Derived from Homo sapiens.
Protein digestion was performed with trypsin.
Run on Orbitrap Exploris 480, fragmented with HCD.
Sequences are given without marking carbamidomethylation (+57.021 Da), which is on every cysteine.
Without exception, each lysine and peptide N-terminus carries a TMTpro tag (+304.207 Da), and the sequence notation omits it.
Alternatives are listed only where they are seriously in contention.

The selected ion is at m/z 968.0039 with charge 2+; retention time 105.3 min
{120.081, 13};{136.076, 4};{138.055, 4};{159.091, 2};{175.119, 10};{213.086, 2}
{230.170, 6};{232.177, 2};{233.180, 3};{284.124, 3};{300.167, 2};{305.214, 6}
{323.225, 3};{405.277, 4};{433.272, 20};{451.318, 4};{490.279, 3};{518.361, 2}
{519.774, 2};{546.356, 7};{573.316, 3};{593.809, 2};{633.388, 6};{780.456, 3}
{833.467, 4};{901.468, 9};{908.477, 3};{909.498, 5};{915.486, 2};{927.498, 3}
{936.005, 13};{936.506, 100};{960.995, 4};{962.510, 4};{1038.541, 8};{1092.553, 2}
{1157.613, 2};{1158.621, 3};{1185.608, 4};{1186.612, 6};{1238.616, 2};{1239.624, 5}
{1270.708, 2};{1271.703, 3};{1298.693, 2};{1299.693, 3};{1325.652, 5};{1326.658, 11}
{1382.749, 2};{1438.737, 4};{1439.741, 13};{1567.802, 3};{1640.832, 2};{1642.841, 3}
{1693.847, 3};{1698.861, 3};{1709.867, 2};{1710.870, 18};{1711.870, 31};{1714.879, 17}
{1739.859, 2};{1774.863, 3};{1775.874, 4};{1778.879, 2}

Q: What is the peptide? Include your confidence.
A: QLSFEEFIM[+15.9949]LMAR
Conf.: 0.95
Other candidates: none in contention

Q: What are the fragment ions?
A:
120.081	Imm-F
175.119	y1
305.214	tag ion
405.277	a1
433.272	b1
490.279	y4
518.361	a2
546.356	b2
573.316	y5-CH4SO
633.388	b3
780.456	b4
833.467	y7-CH4SO
909.498	b5
936.005	prec-CH4SO++
962.510	y8-CH4SO
1038.541	b6
1157.613	a7
1158.621	a7 M+1
1185.608	b7
1186.612	b7 M+1
1238.616	y10-CH4SO
1298.693	b8
1325.652	y11-CH4SO
1438.737	y12-CH4SO

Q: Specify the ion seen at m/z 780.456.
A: The peak at m/z 780.456 comes from b4, that is, the first 4 residues (QLSF), charge 1+.

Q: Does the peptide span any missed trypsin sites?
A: None were missed.